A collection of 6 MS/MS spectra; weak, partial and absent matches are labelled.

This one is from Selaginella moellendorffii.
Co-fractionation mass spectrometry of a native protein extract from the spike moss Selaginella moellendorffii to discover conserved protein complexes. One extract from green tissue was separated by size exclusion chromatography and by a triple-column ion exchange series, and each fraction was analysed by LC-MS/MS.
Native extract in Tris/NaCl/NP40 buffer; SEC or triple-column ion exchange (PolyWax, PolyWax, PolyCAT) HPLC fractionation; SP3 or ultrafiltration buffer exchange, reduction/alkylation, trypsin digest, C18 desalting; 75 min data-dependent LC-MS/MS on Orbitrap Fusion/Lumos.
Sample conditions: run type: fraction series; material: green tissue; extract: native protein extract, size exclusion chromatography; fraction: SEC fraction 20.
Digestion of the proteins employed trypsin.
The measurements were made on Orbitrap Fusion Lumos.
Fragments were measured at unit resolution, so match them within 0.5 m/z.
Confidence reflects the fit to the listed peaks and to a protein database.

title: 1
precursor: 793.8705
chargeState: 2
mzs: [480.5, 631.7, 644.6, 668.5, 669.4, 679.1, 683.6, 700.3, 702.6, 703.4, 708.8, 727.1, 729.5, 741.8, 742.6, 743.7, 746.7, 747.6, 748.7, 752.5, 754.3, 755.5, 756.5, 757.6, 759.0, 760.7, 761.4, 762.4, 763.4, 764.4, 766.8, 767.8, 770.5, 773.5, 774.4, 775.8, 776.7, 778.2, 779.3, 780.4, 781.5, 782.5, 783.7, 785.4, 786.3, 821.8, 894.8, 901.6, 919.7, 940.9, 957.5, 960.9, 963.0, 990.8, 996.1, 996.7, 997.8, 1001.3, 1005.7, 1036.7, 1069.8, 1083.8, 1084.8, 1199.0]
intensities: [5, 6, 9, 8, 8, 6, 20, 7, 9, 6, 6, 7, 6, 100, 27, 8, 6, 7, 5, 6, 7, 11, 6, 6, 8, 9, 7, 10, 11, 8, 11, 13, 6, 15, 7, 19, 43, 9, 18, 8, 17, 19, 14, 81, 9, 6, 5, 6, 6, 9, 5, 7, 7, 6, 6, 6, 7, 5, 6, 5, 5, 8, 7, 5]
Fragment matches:
  683.6 y(6)
  940.9 y(8)
  1069.8 y(9)
  776.7 b(6)
Ranked matches: {"(pyro)-QM(ox)MQEEQPLQVAR": 0.50, "(pyro)-QMM(ox)QEEQPLQVAR": 0.40}
Same sequence; the site is what is uncertain.

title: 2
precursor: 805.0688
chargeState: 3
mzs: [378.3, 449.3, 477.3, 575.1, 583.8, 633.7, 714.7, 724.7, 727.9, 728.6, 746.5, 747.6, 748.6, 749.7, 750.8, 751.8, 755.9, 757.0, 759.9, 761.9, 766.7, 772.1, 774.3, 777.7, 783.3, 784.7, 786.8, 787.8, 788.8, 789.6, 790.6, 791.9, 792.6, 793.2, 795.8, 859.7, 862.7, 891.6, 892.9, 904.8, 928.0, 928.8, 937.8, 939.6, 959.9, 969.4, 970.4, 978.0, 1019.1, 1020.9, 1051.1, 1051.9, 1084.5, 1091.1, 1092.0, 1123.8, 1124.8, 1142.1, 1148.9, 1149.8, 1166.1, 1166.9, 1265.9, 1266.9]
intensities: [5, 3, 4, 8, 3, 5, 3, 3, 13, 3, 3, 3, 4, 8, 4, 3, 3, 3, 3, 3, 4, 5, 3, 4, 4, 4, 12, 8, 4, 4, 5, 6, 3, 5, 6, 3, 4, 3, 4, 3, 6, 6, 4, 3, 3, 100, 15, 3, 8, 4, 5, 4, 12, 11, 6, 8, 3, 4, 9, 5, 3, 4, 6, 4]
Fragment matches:
  904.8 y(8)
  1148.9 y(10)
  575.1 y(10)++
  969.4 y(18)++
  1084.5 y(20)++
  378.3 b(3)
  477.3 b(4)
  633.7 b(12)++
  1149.8 y(10) iso1
Ranked matches: {"MDMVPGALEHALPFSTLEDALR": 0.90}

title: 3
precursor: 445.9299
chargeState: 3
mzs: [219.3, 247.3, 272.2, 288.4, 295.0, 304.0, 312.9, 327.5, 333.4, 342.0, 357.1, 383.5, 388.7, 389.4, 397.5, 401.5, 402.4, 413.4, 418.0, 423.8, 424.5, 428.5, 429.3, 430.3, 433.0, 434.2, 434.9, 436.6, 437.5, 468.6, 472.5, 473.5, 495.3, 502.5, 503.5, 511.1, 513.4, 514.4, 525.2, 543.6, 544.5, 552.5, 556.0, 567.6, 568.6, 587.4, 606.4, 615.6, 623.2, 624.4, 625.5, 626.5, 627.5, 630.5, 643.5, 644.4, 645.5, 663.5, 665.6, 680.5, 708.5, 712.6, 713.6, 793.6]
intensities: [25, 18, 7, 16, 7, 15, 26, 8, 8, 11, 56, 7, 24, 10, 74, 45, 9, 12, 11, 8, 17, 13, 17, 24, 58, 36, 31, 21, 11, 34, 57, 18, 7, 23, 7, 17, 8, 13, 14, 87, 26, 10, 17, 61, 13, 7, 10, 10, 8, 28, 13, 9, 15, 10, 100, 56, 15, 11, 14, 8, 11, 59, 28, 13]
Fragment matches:
  288.4 y(2)
  401.5 y(3)
  472.5 y(4)
  543.6 y(5)
  272.2 y(5)++
  552.5 b(5)
  665.6 b(6)
  333.4 b(6)++
  793.6 b(7)
  397.5 b(7)++
  433.0 b(8)++
  468.6 b(9)++
  525.2 b(10)++
  383.5 y(3)-H2O
  327.5 y(6)-H2O++
  402.4 y(3) iso1
  473.5 y(4) iso1
  544.5 y(5) iso1
Ranked matches: {"LTHAELQAAILR": 0.99}

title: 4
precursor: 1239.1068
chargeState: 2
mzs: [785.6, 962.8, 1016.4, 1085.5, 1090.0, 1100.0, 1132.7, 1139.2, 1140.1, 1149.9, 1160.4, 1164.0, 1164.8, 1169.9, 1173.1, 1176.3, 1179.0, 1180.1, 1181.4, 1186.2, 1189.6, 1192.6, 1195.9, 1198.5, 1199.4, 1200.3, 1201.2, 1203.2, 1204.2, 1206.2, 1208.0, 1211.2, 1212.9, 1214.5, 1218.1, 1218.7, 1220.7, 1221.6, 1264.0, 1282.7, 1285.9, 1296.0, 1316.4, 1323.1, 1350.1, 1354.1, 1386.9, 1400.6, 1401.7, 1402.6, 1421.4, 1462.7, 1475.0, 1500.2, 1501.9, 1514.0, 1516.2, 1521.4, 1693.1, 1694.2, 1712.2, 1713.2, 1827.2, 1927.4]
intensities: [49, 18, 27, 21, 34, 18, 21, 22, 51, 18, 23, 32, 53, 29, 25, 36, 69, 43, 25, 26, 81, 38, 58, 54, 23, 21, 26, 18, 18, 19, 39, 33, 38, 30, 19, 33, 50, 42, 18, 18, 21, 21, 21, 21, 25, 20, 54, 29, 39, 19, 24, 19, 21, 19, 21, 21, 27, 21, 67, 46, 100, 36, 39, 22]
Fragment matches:
  785.6 y(7)
  1386.9 y(12)
  1516.2 y(13)
  1712.2 y(15)
  1827.2 y(16)
  962.8 b(9)
  1179.0 b(11)
  1693.1 b(15)
  1180.1 b(11) iso1
  1694.2 b(15) iso1
  1713.2 y(15) iso1
Ranked matches: {"VSGFLFDPVESEQQEPETIPTK": 0.90}

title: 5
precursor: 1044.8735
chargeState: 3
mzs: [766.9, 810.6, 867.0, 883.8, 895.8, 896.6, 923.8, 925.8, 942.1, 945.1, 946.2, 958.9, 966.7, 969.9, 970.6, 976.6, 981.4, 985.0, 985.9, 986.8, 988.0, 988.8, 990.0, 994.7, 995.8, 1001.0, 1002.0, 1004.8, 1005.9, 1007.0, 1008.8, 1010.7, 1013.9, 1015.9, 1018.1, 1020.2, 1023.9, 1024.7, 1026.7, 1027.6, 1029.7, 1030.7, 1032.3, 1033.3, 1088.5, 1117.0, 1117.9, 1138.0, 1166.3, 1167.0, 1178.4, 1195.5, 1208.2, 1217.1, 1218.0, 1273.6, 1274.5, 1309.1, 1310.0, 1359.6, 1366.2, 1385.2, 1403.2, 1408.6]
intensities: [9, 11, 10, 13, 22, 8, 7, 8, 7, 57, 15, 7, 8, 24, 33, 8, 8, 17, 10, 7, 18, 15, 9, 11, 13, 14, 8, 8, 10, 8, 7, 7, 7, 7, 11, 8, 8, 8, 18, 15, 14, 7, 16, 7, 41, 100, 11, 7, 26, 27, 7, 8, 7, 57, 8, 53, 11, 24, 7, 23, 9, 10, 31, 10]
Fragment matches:
  766.9 y(13)++
  810.6 y(14)++
  867.0 y(15)++
  988.0 y(17)++
  1088.5 y(19)++
  1117.0 y(20)++
  1166.3 y(21)++
  1309.1 y(24)++
  1359.6 y(25)++
  1403.2 y(26)++
  1217.1 b(25)++ or y(22)++
  1273.6 b(26)++ or y(23)++
Ranked matches: {"GTGLSTALTVGSLNQLSSPQAQASYLQHFR": 0.90}

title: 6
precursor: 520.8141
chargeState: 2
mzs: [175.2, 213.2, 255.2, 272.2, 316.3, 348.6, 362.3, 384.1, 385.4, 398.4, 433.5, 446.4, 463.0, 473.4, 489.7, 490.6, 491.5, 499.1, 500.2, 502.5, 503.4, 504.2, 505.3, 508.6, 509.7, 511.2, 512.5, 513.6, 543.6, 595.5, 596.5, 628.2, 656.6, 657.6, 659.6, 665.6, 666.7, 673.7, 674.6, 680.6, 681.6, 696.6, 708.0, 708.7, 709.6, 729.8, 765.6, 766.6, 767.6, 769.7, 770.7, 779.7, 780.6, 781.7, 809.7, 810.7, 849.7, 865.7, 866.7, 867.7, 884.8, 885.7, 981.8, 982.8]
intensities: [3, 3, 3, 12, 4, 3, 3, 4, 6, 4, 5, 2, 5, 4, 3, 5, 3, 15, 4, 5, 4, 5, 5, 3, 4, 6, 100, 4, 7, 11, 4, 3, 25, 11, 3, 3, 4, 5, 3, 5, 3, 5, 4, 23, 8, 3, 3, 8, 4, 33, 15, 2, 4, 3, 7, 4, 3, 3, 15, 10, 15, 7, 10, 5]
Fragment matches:
  175.2 y(1)
  446.4 y(4)
  656.6 y(6)
  769.7 y(7)
  884.8 y(8)
  272.2 b(2)
  385.4 b(3)
  595.5 b(5)
  708.7 b(6)
  809.7 b(7)
  866.7 b(8)
  255.2 b(2)-NH3
  849.7 b(8)-NH3
  680.6 a(6)
  596.5 b(5) iso1
  657.6 y(6) iso1
  709.6 b(6) iso1
  770.7 y(7) iso1
  810.7 b(7) iso1
  885.7 y(8) iso1
Ranked matches: {"RDIPLITGR": 0.99}